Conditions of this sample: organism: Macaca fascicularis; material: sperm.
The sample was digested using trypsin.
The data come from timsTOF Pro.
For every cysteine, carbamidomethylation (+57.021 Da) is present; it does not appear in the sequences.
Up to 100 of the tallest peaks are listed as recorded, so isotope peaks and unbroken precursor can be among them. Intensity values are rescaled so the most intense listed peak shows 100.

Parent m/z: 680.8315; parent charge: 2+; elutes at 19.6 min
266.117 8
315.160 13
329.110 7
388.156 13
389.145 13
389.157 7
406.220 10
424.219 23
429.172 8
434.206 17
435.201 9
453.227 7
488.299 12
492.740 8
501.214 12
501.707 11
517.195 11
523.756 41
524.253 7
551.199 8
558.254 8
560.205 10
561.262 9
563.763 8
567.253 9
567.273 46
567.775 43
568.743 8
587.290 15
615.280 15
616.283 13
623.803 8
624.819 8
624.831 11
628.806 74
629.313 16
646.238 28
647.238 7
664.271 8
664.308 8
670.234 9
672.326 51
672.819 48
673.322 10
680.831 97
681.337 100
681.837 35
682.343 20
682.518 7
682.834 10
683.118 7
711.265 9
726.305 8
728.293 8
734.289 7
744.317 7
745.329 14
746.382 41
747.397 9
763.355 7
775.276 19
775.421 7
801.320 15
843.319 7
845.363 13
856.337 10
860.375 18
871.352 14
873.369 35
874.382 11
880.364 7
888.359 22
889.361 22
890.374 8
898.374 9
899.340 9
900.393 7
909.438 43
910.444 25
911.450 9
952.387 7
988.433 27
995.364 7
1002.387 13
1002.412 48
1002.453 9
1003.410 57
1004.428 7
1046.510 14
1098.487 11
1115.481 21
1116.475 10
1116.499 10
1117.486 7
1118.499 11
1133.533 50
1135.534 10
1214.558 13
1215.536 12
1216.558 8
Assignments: y4 at 488.299 | y6 +EE at 746.382 | y7 +Y at 909.438 | y8 +H at 1046.510 | y8 2+ at 523.756 | y9 +S at 1133.533 | y9 2+ at 567.273 | y10 2+ +I at 623.803 | b3 +NIS at 315.160 | b5 +HY at 615.280 | b6 +E at 744.317 | b7 +E at 873.369 | b8 +Q(+0.98) at 1002.412 | b8 2+ at 501.707 | b9 +L at 1115.481 | b9 2+ at 558.254 | b10 +V at 1214.558 | y9-NH3 at 1116.499 | b4-H2O at 434.206 | b4-NH3 at 435.201 | b6-H2O at 726.305 | b7-NH3 at 856.337 | b9-NH3 at 1098.487 | a5 at 587.290 | p-NH3 2+ at 672.326 | p 2+ at 680.831 | internal SHY at 388.156 | internal EEQ(+0.98)L at 501.214 | internal SHYE at 517.195 | internal SHY M+1 at 389.157 | y8 2+ M+1 at 524.253 | y9 2+ M+1 at 567.775 | p 2+ M+1 at 681.337 | p 2+ M+2 at 681.837 | p 2+ M+3 at 682.343 | y7 M+1 at 910.444 | y7 M+2 at 911.450 | b8 M+1 at 1003.410 | b9 M+1 at 1116.475 | b9 M+2 at 1117.486
Potential peptides:
#1 NISHYEEQ(+0.98)LVK: 0.99
Matched intensity: 57%
Bonds covered: 10 of 10
Precursor neutral mass: 1359.648 Da
Order not shown by the fragments: none